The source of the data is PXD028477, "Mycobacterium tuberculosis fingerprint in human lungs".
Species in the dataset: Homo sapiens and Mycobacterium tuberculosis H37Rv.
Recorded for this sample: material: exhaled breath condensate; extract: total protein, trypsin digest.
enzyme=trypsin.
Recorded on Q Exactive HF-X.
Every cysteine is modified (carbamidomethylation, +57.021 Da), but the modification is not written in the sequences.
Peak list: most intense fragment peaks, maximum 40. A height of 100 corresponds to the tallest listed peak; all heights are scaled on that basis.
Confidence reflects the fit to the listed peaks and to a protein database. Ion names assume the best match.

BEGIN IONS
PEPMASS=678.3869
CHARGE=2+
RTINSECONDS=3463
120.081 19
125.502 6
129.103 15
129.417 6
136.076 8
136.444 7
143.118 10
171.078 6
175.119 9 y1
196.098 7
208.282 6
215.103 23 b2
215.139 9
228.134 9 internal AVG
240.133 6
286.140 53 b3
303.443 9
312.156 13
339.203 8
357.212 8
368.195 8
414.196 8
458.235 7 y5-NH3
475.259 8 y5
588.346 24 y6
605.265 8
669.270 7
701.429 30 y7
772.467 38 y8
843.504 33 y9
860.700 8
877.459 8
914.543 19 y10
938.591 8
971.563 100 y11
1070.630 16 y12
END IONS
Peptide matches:
- VDAVGAAALLSAAAR - very strong
Modifications: none; Monoisotopic mass: 1354.7569 Da; Precursor error: +1.8 ppm; Explained intensity: 65%; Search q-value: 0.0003; Source protein: Bifunctional oligoribonuclease and PAP phosphatase NrnA (nrnA, P71615); Position in protein: 21-35; Protein's organism: Mycobacterium tuberculosis; Neutral mass: 1354.759 Da